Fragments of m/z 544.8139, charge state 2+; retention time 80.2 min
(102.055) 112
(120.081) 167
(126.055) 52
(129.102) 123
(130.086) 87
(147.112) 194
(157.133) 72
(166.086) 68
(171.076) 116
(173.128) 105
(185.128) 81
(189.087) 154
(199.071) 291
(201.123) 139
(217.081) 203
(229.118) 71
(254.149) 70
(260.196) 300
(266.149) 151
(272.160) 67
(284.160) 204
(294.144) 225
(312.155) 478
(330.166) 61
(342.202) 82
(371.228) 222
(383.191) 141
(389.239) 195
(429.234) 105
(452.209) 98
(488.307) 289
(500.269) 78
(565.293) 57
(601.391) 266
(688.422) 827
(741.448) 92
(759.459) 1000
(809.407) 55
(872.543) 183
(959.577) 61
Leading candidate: ESIASLVELK
Probability: 99%
Theoretical neutral mass: 1087.6125 Da
Matched intensity: 83%
Bond coverage: 9 of 9
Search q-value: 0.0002
Order not fixed by the main ion series: none
Labelled peaks: {"y1": 147.11, "y2": 260.20, "y3": 389.24, "y4": 488.31, "y5": 601.39, "y6": 688.42, "y7": 759.46, "y8": 872.54, "y9": 959.58, "b2": 217.08, "b3": 330.17, "y1-H2O": 129.10, "y1-NH3": 130.09, "y3-H2O": 371.23, "y7-H2O": 741.45, "b2-H2O": 199.07, "b3-H2O": 312.16, "b4-H2O": 383.19, "a1": 102.06, "a2": 189.09, "int. IA-CO": 157.13, "int. SI-CO": 173.13, "int. IA": 185.13, "int. SI": 201.12, "int. VE": 229.12, "int. SIA-H2O": 254.15, "int. SIA": 272.16, "int. LVE": 342.20, "int. SLVE": 429.23}

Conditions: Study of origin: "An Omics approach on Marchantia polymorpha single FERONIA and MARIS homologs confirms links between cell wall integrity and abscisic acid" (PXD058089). The analysed material came from Marchantia polymorpha. Sample details: run type: fraction series; material: thallus with rhizoids; pooled conditions: Tak-1, Tak-2, Mpfer-1, Mpmri-1; extract: strong cation exchange fractionation; fraction: SCX fraction 6. Digested with trypsin. Data were collected with HCD fragmentation on Q Exactive Plus.